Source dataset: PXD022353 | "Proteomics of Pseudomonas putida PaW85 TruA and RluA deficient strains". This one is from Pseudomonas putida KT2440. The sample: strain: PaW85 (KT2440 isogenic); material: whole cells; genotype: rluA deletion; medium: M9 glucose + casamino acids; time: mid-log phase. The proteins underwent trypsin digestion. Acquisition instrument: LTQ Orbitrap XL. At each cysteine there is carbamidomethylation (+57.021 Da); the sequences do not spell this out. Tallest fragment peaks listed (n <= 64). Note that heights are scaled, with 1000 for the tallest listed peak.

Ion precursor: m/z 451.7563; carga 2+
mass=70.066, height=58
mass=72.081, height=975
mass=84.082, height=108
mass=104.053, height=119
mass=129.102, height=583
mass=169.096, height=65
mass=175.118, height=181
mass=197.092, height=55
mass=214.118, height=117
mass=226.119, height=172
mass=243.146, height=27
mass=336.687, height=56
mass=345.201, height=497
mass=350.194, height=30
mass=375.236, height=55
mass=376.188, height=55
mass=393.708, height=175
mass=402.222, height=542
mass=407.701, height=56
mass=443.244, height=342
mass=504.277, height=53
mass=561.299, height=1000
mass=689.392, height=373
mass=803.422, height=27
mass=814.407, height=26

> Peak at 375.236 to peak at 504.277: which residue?
Observed difference: 129.041. Matching residue: glutamate (E). Residue mass: 129.043.

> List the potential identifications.
1. VNKGESIR, probability 99%

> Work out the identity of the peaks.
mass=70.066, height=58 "unknown"
mass=72.081, height=975 "Imm-V"
mass=84.082, height=108 "Imm-K-NH3"
mass=104.053, height=119 "unknown"
mass=129.102, height=583 "unknown"
mass=169.096, height=65 "unknown"
mass=175.118, height=181 "y1"
mass=197.092, height=55 "b2-NH3"
mass=214.118, height=117 "b2"
mass=226.119, height=172 "unknown"
mass=243.146, height=27 "internal-NK"
mass=336.687, height=56 "y6-NH3^2"
mass=345.201, height=497 "y6^2"
mass=350.194, height=30 "unknown"
mass=375.236, height=55 "y3"
mass=376.188, height=55 "unknown"
mass=393.708, height=175 "y7-NH3^2"
mass=402.222, height=542 "y7^2"
mass=407.701, height=56 "unknown"
mass=443.244, height=342 "precursor-NH3^2"
mass=504.277, height=53 "y4"
mass=561.299, height=1000 "y5"
mass=689.392, height=373 "y6"
mass=803.422, height=27 "unknown"
mass=814.407, height=26 "unknown"

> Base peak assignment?
The peak at m/z 561.299 is assigned to y5, which represents the last 5 residues (GESIR), charge 1+.

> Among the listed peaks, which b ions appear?
b2.

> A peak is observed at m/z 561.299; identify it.
Peak m/z 561.299 -> y5: the last 5 residues (GESIR), charge 1+.